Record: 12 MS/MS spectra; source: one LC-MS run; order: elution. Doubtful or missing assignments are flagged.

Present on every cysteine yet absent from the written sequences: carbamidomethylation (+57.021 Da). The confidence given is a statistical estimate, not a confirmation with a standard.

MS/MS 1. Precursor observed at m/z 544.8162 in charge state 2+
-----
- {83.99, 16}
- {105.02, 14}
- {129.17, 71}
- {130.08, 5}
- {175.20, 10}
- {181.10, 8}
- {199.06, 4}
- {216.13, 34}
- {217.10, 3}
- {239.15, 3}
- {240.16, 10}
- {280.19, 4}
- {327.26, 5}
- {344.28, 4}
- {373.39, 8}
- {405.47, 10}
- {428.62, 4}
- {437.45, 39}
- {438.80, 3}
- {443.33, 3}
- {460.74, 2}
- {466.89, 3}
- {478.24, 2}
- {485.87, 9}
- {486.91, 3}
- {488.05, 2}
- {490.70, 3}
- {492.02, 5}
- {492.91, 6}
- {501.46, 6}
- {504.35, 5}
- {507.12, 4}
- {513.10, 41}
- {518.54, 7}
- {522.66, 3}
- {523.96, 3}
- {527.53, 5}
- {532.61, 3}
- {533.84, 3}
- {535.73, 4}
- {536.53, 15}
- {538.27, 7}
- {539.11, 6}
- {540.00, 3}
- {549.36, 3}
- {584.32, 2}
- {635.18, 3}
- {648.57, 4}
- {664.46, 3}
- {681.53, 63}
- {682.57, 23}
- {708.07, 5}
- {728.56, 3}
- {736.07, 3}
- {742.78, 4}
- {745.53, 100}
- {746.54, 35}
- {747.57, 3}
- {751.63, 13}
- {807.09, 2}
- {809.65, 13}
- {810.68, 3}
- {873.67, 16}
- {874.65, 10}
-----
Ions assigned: 175.20: y1 +R, 549.36: y4 +M[+15.9949]VK, 648.57: y5 +V, 745.53: y6 +P, 873.67: y7 +K, 437.45: y7²⁺, 216.13: b2 +SQ, 344.28: b3 +K, 728.56: y6-NH3, 199.06: b2-NH3, 327.26: b3-NH3, 746.54: y6 iso1, 874.65: y7 iso1
Peptide: SQKPVM[+15.9949]VKR - 0.85; something else - 0.15
Mods: oxidation on M6
Chemical formula: C46H85N15O13S

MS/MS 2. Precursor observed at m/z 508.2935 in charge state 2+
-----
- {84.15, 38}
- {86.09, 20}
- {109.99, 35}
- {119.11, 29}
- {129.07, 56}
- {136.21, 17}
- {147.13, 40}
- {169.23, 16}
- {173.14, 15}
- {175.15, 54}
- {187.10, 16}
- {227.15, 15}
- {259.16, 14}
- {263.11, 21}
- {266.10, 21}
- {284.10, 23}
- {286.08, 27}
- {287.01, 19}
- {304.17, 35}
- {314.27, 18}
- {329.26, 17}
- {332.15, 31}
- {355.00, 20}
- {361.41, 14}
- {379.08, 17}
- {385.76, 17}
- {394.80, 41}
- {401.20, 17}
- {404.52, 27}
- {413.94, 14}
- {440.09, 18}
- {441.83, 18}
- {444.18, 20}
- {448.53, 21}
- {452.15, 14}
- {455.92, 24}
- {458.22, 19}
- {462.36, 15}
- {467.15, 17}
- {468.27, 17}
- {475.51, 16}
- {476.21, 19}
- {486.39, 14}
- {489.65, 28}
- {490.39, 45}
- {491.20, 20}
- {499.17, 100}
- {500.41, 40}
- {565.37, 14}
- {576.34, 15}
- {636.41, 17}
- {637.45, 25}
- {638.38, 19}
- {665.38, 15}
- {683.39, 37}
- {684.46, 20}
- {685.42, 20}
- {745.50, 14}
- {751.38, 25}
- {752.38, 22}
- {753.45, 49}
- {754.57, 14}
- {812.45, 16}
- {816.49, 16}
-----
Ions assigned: 175.15: y1 +R, 304.17: y2 +E, 227.15: b2 +LL, 637.45: b6-H2O, 499.17: precursor-H2O²⁺
Peptide: LLEVISGER - 0.40; LLEVLSGER - 0.10; something else - 0.50
These differ only by I and L, which have the same mass.

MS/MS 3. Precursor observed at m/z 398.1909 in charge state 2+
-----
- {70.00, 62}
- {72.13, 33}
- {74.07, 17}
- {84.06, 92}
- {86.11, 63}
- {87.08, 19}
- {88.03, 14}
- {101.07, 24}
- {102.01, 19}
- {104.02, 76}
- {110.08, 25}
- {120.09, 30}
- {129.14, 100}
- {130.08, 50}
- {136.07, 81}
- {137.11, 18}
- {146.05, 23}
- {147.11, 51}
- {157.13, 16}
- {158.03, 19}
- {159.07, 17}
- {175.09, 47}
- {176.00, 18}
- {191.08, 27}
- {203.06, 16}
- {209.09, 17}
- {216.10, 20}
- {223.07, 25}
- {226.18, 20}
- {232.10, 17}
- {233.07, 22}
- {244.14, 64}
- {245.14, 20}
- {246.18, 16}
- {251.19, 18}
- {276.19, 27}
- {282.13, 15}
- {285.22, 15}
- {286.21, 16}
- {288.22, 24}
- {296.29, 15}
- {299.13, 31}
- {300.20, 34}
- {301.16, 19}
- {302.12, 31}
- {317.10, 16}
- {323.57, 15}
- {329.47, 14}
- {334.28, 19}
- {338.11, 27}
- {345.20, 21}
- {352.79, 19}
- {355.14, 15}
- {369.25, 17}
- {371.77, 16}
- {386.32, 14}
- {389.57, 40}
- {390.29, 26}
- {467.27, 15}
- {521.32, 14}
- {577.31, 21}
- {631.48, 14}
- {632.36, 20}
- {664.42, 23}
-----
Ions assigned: 147.11: y1 +K, 244.14: y2 +P, 345.20: y3 +T, 577.31: y5 +TM, 664.42: y6 +S, 129.14: y1-H2O, 226.18: y2-H2O, 302.12: b3-H2O, 191.08: a2, 389.57: precursor-H2O²⁺, 70.00: immonium P
Peptide: MSTMTPK - 0.80; something else - 0.20

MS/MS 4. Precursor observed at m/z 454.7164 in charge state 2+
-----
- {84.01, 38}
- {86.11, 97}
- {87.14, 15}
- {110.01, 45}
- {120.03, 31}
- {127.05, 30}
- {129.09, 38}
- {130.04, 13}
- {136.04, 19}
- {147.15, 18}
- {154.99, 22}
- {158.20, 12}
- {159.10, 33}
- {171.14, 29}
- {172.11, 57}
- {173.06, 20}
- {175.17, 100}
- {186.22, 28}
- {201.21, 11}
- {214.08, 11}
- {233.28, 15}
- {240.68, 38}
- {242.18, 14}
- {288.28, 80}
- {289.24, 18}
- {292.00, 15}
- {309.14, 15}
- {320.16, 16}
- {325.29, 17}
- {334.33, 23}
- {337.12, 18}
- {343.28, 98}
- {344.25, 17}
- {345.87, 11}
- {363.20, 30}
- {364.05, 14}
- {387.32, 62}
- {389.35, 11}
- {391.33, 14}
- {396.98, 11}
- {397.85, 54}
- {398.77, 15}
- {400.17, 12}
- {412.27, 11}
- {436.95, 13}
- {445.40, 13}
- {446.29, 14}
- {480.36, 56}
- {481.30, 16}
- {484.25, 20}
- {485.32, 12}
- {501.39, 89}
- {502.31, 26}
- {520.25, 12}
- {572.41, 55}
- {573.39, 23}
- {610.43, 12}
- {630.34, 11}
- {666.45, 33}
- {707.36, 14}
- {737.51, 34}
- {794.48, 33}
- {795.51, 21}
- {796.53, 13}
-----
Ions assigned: 175.17: y1 +R, 666.45: y5
Peptide: KNTQM[+15.9949]DR - 0.40; something else - 0.60

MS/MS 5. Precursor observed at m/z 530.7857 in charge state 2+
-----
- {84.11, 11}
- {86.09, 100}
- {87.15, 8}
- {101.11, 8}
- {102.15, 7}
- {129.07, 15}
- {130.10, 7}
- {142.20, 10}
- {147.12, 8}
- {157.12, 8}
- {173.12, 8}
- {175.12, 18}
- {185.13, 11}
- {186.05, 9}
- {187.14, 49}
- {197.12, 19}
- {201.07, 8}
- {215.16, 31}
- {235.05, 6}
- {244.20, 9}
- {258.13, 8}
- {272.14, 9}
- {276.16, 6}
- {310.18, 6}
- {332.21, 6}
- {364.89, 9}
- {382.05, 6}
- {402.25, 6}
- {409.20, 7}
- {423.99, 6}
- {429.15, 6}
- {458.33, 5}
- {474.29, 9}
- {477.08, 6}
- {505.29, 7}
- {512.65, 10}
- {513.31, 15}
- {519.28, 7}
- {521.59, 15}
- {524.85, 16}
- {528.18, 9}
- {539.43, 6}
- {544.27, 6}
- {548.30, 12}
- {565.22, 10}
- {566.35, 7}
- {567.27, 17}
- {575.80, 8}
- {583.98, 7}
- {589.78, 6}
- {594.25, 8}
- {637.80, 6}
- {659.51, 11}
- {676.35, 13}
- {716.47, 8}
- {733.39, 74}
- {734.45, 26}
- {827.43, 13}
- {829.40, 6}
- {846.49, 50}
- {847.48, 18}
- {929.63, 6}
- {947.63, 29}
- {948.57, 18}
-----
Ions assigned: 147.12: y1 +K, 276.16: y2 +E, 548.30: y5 +GNT, 676.35: y6 +Q, 733.39: y7 +G, 846.49: y8 +I, 423.99: y8²⁺, 947.63: y9 +T, 215.16: b2 +IT, 513.31: b5 +IGQ, 129.07: y1-H2O, 258.13: y2-H2O, 829.40: y8-NH3, 929.63: y9-H2O, 197.12: b2-H2O, 310.18: b3-H2O, 187.14: a2, 474.29: y4-NH3 or y9²⁺, 734.45: y7 iso1, 847.48: y8 iso1, 948.57: y9 iso1
Peptide: ITIGQGNTEK - 0.98
Mods: none
Chemical formula: C44H77N13O17

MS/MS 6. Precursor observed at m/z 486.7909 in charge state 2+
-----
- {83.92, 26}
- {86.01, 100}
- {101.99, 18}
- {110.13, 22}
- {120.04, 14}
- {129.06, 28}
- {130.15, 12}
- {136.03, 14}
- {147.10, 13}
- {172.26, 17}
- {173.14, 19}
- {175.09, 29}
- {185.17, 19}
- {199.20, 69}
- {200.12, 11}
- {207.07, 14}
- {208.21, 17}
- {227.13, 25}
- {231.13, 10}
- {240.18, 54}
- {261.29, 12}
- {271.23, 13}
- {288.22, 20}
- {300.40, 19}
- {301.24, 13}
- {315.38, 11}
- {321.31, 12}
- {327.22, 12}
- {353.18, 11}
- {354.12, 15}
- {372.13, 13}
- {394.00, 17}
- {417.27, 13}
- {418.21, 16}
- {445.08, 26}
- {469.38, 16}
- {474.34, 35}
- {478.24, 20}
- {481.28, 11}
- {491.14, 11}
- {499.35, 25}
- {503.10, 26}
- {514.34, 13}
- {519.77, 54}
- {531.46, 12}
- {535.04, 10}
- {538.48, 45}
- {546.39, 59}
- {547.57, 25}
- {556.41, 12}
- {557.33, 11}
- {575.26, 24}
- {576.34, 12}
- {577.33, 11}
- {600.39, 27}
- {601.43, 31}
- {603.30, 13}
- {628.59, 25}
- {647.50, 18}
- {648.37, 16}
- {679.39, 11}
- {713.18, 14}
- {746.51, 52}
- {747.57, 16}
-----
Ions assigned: 175.09: y1 +R, 499.35: y4 +QVP, 556.41: y5 +G, 261.29: b2 +IF, 417.27: b3 +R, 474.34: b4 +G, 353.18: y3-H2O, 120.04: immonium F
Peptide: IFRGQVPR - 0.40; something else - 0.60

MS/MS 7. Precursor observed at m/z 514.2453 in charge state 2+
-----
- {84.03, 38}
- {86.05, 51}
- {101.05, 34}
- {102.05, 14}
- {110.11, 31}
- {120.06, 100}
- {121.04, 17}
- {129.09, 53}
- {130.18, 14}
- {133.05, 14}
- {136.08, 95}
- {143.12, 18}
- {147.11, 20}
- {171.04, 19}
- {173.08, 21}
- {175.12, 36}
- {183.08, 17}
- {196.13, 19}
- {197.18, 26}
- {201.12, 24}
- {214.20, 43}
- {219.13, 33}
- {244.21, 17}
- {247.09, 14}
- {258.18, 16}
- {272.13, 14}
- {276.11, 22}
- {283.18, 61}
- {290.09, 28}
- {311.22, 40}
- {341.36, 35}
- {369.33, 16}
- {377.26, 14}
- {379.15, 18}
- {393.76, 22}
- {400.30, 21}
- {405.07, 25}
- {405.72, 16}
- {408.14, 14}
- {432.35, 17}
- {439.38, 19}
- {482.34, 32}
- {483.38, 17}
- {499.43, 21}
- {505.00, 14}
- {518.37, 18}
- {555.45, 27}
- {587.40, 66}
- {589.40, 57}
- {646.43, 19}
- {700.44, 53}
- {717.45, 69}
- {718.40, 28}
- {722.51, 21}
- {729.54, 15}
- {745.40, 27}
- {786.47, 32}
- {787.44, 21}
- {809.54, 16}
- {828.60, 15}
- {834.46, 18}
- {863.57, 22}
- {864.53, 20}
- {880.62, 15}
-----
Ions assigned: 175.12: y1 +R, 290.09: y2 +D, 405.07: y3 +D, 518.37: y4 +L, 589.40: y5 +A, 717.45: y6 +Q, 880.62: y7 +Y, 311.22: b2 +FY, 439.38: b3 +Q, 272.13: y2-H2O, 283.18: a2, 86.05: immonium L/I, 136.08: immonium Y, 718.40: y6 iso1
Peptide: FYQALDDR - 0.98
Mods: none
Chemical formula: C46H66N12O15

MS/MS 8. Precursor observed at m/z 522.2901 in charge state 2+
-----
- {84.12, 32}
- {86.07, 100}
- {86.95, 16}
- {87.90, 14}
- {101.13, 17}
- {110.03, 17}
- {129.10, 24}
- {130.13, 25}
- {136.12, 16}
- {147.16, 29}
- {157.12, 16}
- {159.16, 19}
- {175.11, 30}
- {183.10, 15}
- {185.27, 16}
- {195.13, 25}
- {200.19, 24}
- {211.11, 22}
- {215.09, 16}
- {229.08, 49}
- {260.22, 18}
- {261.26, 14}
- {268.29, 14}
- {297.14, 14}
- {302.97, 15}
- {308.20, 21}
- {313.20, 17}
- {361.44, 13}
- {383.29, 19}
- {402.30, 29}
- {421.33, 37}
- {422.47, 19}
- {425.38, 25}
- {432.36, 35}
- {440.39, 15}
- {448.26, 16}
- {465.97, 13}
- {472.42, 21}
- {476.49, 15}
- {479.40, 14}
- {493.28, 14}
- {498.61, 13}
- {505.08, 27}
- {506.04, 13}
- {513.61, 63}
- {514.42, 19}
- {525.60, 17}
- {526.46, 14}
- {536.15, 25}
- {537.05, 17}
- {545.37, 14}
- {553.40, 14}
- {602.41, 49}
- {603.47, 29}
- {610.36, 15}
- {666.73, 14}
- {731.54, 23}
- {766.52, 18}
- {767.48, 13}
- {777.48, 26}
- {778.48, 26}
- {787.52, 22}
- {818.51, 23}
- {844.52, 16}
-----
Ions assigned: 147.16: y1 +K, 260.22: y2 +L, 432.36: y4 +GD, 545.37: y5 +L, 602.41: y6 +G, 731.54: y7 +E, 844.52: y8 +L, 200.19: b2 +QA, 313.20: b3 +L, 130.13: y1-NH3, 183.10: b2-NH3, 766.52: b8-H2O, 101.13: a1, 513.61: precursor-H2O²⁺, 86.07: immonium L/I
Peptide: QALEGLGDLK - 0.85; something else - 0.15
Mods: none
Chemical formula: C45H78N12O16

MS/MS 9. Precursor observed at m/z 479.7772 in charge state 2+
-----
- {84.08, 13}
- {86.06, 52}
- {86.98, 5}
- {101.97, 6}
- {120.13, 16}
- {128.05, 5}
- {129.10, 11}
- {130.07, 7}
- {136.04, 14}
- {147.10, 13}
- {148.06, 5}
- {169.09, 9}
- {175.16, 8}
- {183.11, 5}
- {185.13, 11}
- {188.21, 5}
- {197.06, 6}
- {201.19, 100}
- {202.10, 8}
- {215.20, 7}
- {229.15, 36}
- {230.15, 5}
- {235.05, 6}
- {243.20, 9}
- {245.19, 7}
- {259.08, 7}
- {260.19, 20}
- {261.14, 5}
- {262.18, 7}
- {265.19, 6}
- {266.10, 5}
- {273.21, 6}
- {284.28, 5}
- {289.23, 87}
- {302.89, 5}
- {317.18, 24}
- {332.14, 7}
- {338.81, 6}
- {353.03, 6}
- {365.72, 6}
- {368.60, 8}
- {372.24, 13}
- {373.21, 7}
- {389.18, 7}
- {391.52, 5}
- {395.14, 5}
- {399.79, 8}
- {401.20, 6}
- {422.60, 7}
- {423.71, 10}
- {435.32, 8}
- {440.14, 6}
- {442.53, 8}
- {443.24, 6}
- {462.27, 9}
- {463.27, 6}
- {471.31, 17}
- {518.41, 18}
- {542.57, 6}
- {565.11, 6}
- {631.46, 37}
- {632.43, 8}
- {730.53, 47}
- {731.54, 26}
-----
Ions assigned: 147.10: y1 +K, 260.19: y2 +I, 389.18: y3 +E, 518.41: y4 +E, 631.46: y5 +L, 730.53: y6 +V, 229.15: b2 +DI, 129.10: y1-H2O, 243.20: y2-NH3, 372.24: y3-NH3, 201.19: a2, 86.06: immonium L/I, 632.43: y5 iso1, 731.54: y6 iso1
Peptide: DIVLEEIK - 0.98
Mods: none
Chemical formula: C43H75N9O15

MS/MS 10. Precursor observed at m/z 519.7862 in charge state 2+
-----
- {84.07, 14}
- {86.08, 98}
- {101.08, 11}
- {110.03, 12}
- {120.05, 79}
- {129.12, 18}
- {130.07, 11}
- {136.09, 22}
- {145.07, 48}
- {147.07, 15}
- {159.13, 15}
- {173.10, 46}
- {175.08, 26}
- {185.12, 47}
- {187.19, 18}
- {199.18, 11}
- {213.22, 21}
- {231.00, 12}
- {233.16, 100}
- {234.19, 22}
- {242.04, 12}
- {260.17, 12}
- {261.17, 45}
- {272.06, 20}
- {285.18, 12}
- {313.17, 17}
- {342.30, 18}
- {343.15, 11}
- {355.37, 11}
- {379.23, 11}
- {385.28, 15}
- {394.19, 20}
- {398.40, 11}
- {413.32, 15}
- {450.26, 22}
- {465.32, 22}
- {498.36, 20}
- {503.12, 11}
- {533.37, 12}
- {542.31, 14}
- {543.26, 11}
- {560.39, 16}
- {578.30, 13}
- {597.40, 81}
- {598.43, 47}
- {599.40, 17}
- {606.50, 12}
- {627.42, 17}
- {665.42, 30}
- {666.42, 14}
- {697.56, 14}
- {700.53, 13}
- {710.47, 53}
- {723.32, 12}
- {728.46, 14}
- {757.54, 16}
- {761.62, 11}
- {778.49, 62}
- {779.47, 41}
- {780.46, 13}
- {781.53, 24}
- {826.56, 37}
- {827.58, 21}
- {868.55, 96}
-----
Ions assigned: 147.07: y1 +K, 394.19: y3 +SC, 465.32: y4 +A, 578.30: y5 +L, 665.42: y6 +S, 778.49: y7 +L, 261.17: b2 +FI, 129.12: y1-H2O, 560.39: y5-H2O, 627.42: b6-H2O, 233.16: a2 or y4²⁺, 86.08: immonium L/I, 666.42: y6 iso1
Peptide: FILSLASCK - 0.90
Mods: only the fixed ones
Chemical formula: C47H79N11O13S

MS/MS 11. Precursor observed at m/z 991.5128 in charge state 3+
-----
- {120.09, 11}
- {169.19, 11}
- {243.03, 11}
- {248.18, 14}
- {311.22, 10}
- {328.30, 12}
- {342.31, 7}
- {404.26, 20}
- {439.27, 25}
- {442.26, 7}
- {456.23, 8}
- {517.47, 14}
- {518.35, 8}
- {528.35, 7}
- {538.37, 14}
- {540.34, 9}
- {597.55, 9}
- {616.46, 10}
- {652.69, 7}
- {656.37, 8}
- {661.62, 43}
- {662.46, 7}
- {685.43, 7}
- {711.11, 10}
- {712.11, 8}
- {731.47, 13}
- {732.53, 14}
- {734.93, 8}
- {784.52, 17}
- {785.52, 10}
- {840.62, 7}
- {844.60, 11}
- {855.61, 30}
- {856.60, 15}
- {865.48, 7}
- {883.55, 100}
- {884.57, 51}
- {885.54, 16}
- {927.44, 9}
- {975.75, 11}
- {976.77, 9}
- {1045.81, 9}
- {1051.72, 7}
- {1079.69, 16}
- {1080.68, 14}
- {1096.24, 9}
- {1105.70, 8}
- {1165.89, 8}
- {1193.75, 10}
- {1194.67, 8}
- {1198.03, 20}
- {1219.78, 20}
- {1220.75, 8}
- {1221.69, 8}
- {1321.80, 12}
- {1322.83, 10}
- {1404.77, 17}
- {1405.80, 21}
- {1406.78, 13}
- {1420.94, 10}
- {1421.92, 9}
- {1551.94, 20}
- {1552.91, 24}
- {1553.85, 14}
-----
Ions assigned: -
Peptide: not identified

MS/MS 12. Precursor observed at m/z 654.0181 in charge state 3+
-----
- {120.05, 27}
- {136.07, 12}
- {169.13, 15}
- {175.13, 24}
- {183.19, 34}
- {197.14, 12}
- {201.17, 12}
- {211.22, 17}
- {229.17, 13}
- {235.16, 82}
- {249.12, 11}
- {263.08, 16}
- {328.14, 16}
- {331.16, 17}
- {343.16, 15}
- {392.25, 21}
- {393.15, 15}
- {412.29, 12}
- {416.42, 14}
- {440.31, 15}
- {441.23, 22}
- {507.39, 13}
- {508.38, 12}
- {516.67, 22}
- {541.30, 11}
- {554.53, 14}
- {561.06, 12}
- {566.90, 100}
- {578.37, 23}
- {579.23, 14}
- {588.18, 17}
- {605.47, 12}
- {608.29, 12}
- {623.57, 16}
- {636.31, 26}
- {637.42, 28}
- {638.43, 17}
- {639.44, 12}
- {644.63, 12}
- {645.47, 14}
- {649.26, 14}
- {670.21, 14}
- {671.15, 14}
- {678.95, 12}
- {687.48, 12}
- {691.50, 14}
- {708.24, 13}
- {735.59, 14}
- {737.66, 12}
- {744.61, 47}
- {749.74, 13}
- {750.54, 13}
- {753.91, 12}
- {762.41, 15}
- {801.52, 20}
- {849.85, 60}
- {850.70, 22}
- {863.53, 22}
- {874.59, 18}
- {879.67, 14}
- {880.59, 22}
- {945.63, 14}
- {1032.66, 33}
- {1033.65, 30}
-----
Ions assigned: 175.13: y1 +R, 416.42: y3 +KI, 644.63: y5 +LD, 874.59: y7 +TE, 945.63: y8 +A, 1032.66: y9 +S, 687.48: y12²⁺ +DLL, 744.61: y13²⁺ +N, 849.85: y15²⁺ +PL, 566.90: y15³⁺, 263.08: b2 +DF, 235.16: a2, 120.05: immonium F
Peptide: DFPLNDLLSATELDKIR - 0.95
Mods: none
Chemical formula: C87H142N22O29

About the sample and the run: enzyme=trypsin. These spectra were measured on Orbitrap Eclipse. The fragment scans are low resolution (about ±0.5 m/z).